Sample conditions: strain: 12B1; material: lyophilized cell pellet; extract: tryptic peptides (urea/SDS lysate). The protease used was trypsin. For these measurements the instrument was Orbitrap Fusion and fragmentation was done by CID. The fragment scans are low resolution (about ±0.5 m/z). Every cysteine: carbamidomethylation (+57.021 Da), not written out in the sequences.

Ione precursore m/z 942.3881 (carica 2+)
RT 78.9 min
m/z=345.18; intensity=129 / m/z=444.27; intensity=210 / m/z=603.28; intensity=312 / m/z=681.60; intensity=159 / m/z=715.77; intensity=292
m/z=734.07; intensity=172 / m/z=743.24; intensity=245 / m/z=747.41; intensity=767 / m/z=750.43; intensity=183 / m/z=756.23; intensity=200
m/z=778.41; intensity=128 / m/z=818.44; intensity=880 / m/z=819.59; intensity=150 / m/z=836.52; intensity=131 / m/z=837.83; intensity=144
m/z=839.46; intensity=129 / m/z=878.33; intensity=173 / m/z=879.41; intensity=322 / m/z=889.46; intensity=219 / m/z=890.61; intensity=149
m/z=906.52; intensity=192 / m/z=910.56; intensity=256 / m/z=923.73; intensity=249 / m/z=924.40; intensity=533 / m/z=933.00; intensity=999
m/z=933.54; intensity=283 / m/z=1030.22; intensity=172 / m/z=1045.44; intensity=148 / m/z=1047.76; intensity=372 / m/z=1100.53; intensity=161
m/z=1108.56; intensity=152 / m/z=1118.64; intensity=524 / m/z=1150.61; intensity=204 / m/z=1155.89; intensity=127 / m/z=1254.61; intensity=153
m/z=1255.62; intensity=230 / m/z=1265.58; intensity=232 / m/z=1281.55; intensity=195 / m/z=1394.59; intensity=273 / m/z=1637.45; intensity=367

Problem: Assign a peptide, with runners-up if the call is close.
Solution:
1. VM[Oxidation]GDAEDGDVEFAEMPR, 0.99

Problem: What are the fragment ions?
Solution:
603.28	y5
750.43	y6
878.33	a9
879.41	y7
933.00	precursor-H2O++
1150.61	y10
1265.58	y11
1281.55	b12
1394.59	y12

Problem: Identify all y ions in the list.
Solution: y5, y6, y7, y10, y11 and y12.